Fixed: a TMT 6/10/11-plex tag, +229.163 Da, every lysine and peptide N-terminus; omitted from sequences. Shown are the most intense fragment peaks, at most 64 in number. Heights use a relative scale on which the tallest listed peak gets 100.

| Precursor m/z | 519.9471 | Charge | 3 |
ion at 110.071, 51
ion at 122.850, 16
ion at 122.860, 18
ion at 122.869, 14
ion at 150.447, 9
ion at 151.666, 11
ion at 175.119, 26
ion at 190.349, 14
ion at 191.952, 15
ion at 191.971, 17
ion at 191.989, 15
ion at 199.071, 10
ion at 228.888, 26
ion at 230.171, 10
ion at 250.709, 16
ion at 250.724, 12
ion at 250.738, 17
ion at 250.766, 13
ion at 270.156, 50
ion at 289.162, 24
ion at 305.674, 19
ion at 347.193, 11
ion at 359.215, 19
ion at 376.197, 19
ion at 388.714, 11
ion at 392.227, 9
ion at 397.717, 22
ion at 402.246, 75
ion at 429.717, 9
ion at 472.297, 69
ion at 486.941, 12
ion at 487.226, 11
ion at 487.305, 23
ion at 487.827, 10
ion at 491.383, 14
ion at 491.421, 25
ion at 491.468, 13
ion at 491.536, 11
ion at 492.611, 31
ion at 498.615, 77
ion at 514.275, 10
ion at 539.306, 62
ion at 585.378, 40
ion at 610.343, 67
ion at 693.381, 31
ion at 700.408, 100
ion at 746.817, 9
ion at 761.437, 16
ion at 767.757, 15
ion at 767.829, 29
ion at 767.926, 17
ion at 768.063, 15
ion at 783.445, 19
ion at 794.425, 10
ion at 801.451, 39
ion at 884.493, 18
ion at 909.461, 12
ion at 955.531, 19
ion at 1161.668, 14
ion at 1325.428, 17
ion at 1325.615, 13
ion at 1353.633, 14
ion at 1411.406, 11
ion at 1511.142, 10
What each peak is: 110.071 -> H immonium | 175.119 -> y1+ | 230.171 -> tag ion | 270.156 -> y4++ | 289.162 -> y2+ | 305.674 -> y5++ | 359.215 -> b1+ | 397.717 -> y7-CH4SO++ | 402.246 -> y3+ | 429.717 -> y7++ | 472.297 -> b2+ | 487.226 -> y8++ | 498.615 -> precursor-CH4SO+++ | 514.275 -> precursor-NH3+++ | 539.306 -> y4+ | 585.378 -> b3+ | 610.343 -> y5+ | 693.381 -> y6-CH4SO+ | 700.408 -> b4+ | 783.445 -> b5-H2O+ | 794.425 -> y7-CH4SO+ | 801.451 -> b5+ | 884.493 -> b6-CH4SO+ | 955.531 -> b7-CH4SO+
Possible sequences:
* ELLDTM[Oxidation]AHLNR	99%
Mods: oxidation on M6 | Formula: C63[13C]4H113N18[15N]O21S | Monoisotopic mass: 1556.8184 Da | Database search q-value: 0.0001 | Stretches of unproven order: none

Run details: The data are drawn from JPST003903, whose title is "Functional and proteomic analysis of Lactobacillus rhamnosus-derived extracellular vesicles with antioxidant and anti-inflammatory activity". The sample is from Lacticaseibacillus rhamnosus. Sample details: strain: BS-Pro-8 (KCTC 15876BP); material: bacterial vesicles (extracellular vesicles and cell-derived vesicles, pooled); method: TMT 6-plex, nano-LC C18, Orbitrap Exploris 480; tmt channels: extracellular vesicles and cell-derived vesicles. Cleaved with trypsin. Fragmentation: HCD.